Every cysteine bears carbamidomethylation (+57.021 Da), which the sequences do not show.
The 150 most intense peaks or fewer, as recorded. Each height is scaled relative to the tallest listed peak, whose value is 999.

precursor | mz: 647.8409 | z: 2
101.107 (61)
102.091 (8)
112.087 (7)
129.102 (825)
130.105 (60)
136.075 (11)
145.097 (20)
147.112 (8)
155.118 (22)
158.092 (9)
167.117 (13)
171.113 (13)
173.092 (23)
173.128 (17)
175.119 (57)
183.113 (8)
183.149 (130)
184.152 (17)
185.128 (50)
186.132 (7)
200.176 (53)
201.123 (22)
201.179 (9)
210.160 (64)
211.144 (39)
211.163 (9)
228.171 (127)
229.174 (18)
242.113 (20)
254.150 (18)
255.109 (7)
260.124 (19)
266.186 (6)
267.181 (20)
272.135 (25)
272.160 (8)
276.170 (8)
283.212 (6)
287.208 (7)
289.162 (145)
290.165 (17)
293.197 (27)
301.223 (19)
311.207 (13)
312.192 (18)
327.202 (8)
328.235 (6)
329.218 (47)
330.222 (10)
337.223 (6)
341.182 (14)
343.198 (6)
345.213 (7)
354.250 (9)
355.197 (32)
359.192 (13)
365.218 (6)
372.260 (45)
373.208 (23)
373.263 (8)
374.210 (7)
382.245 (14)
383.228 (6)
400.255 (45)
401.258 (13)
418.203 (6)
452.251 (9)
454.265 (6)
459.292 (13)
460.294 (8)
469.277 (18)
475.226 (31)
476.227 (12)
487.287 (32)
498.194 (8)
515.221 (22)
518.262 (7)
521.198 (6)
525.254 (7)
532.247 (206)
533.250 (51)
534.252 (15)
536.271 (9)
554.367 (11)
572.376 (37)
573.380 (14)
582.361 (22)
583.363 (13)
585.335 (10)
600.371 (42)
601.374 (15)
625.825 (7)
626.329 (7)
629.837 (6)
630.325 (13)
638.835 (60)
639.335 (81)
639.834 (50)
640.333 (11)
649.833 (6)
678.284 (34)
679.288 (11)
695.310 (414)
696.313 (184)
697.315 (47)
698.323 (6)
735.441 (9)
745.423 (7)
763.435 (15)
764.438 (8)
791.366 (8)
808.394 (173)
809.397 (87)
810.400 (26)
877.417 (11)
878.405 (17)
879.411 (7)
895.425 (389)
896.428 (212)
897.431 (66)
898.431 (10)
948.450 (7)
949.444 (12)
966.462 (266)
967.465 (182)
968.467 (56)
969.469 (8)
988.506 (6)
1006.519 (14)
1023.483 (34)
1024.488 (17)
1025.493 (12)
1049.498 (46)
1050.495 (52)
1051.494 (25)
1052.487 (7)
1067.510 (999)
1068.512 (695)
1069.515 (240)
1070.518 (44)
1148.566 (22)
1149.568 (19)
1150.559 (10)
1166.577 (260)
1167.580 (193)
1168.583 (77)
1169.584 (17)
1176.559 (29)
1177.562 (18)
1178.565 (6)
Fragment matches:
175.12  y1
289.16  y2
418.20  y3
475.23  y4
532.25  y5
695.31  y6
808.39  y7
895.43  y8
966.46  y9
1067.51  y10
1166.58  y11
228.17  b2
329.22  b3
400.26  b4
487.29  b5
600.37  b6
763.44  b7
1006.52  b10
158.09  y1-NH3
272.14  y2-NH3
515.22  y5-NH3
678.28  y6-NH3
791.37  y7-NH3
877.42  y8-H2O
878.41  y8-NH3
948.45  y9-H2O
949.44  y9-NH3
1049.50  y10-H2O
525.25  y10-H2O(2+)
1148.57  y11-H2O
210.16  b2-H2O
211.14  b2-NH3
311.21  b3-H2O
312.19  b3-NH3
382.25  b4-H2O
383.23  b4-NH3
469.28  b5-H2O
582.36  b6-H2O
745.42  b7-H2O
988.51  b10-H2O
101.11  a1
200.18  a2
301.22  a3
372.26  a4
459.29  a5
572.38  a6
735.44  a7
638.84  precursor-H2O(2+)
145.10  int(TA-CO)
173.09  int(TA)
173.13  int(VT-CO)
183.11  int(VT-H2O)
201.12  int(VT)
242.11  int(TAS-H2O)
254.15  int(VTA-H2O)
260.12  int(TAS)
272.16  int(VTA)
359.19  int(VTAS)
373.21  int(TASI)
112.09  R-NH3 immonium
136.08  Y immonium
201.18  a2 M+1
211.16  b2-H2O M+1
229.17  b2 M+1
290.17  y2 M+1
330.22  b3 M+1
373.26  a4 M+1
374.21  int(TASI) M+1
401.26  b4 M+1
460.29  a5 M+1
476.23  y4 M+1
533.25  y5 M+1
534.25  y5 M+2
573.38  a6 M+1
583.36  b6-H2O M+1
601.37  b6 M+1
639.34  precursor-H2O(2+) M+1
639.83  precursor-H2O(2+) M+2
640.33  precursor-H2O(2+) M+3
679.29  y6-NH3 M+1
696.31  y6 M+1
697.32  y6 M+2
698.32  y6 M+3
764.44  b7 M+1
809.40  y7 M+1
810.40  y7 M+2
879.41  y8-NH3 M+1
896.43  y8 M+1
897.43  y8 M+2
898.43  y8 M+3
967.47  y9 M+1
968.47  y9 M+2
969.47  y9 M+3
1050.50  y10-H2O M+1
1051.49  y10-H2O M+2
1068.51  y10 M+1
1069.52  y10 M+2
1070.52  y10 M+3
1149.57  y11-H2O M+1
1167.58  y11 M+1
1168.58  y11 M+2
1169.58  y11 M+3
Possible identities:
  KVTASIYGGENR [0.99]
Mods: none
Molecular formula: C55H91N17O19
Calculated mass: 1293.6677 Da
Precursor mass error: -0.4 ppm
Intensity explained: 81%
Cleavages seen: 11 of 11
From protein: Fimbrillin family protein (PIOMA14_I_0379, A0A0S3UHL0)
Taxon: Prevotella intermedia
Residues whose order the peaks leave open: none

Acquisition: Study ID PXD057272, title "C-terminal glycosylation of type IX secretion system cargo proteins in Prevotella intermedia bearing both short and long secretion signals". Derived from Prevotella intermedia ATCC 25611 = DSM 20706. Anaerobic culture 24 h; membrane, vesicle and culture fluid fractions; partial TFMS deglycosylation; SDS-PAGE into 12 gel segments, in-gel trypsin digestion; nanoLC-MS/MS on Orbitrap Fusion Lumos with FAIMS (-25/-45 V), HCD and targeted CID. Conditions of this sample: strain: ATCC 25611; medium: brain-heart infusion and tryptic soy broth with hemin, vitamin K and cysteine; time: 24 h growth. The digestion used trypsin. Tandem mass spectra were obtained on Orbitrap Fusion Lumos.